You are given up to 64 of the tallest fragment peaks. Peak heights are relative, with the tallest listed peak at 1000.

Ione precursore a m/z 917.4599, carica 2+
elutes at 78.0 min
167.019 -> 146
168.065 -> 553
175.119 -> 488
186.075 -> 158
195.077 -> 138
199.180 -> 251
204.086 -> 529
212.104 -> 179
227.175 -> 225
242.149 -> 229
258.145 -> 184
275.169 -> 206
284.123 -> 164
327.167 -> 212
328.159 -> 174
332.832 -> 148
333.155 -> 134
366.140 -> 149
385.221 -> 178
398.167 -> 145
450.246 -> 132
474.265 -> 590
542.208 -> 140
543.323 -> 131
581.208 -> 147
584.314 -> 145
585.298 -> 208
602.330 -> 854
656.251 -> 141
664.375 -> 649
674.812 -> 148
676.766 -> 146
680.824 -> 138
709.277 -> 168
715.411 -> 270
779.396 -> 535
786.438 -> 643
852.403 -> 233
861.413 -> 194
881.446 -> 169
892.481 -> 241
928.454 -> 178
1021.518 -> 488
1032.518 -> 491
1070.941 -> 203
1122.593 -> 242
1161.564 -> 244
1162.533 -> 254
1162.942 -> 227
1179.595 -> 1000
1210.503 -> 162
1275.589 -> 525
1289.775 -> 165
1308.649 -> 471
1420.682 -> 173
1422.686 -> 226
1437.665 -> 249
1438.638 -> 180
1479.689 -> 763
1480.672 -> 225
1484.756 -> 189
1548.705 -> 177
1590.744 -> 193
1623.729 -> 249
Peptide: LLQGFNEDMAIQAQQK, 99%
Molecular formula: C79H128N22O26S
Calculated monoisotopic mass: 1832.9091 Da
Precursor error: -2.1 ppm
Share of listed intensity explained: 37%
Order taken from the database: D8-M9, A13-Q14, Q15-K16
Annotated peaks:
199.180	a2
227.175	b2
258.145	y2-NH3
275.169	y2
328.159	internal-QAQ
333.155	internal-QGF
385.221	y3-H2O
474.265	y4
585.298	y5-NH3
602.330	y5
715.411	y6
786.438	y7
852.403	y15-NH3++
1032.518	y9
1161.564	y10
1275.589	y11
1422.686	y12
1479.689	y13
1590.744	y14-NH3

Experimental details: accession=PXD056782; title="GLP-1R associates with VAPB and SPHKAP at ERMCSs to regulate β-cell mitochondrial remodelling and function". The sample is from Rattus norvegicus. Sample conditions: material: beta cell line (insulinoma cells); extract: anti-FLAG co-immunoprecipitate, on-bead tryptic digest. Protein digestion was performed with trypsin. Acquired on Q Exactive with HCD.